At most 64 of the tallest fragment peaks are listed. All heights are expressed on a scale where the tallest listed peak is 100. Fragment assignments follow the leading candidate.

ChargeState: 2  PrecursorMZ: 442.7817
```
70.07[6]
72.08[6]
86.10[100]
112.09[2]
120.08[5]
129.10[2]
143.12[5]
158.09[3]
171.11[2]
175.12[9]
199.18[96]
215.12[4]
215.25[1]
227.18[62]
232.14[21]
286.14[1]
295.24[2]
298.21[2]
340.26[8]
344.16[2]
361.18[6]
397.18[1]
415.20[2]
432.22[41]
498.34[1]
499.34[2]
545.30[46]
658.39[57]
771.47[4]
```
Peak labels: 175.12 is y1 | 232.14 is y2 | 361.18 is y3 | 432.22 is y4 | 545.30 is y5 | 658.39 is y6 | 771.47 is y7 | 227.18 is b2 | 340.26 is b3 | 158.09 is y1-17 | 215.12 is y2-17 | 344.16 is y3-17 | 415.20 is y4-17 | 199.18 is a2 | 298.21 is int LLA | 86.10 is L/I immonium | 112.09 is R-17 immonium
Best hit: LLLLAEGR (very high)
Formula: C40H73N11O11 | Calculated monoisotopic mass: 883.5491 Da | Intensity explained: 93% | Bond coverage: 7 of 7 | From protein: Adenosylhomocysteinase (ahcY, Q0RR77) | Order taken from the database: none

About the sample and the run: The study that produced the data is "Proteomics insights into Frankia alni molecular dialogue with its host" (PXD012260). The sample material stems from Frankia alni ACN14a. Conditions of this sample: strain: ACN14a. The protease here was trypsin. The mass spectrometer was Q Exactive.